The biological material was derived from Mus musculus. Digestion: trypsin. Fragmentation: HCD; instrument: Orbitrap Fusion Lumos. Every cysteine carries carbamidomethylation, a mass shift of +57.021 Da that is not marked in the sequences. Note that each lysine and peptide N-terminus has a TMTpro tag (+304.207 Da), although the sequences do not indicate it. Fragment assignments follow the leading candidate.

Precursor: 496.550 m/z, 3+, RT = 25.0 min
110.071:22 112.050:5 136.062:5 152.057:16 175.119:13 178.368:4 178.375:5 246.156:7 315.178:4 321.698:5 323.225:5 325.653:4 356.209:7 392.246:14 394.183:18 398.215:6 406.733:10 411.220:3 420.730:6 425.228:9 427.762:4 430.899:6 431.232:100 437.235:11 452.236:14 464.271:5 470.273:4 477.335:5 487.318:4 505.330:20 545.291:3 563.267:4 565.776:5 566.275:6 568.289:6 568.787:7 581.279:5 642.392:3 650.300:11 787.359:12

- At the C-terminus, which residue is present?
  Arginine [R].

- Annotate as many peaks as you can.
  110.071 imm H, 505.330 b2, 392.246 b1, 452.236 y4-H3PO4, 175.119 y1, 246.156 y2, 356.209 b4-H3PO4^2, 420.730 b5-H3PO4^2, 321.698 b3^2, 581.279 y5-H3PO4, 477.335 a2, 315.178 y3-H3PO4, 487.318 b2-H2O, 642.392 b3

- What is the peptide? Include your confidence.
  * SIHS(+79.97)EHS(+79.97)AR, 99%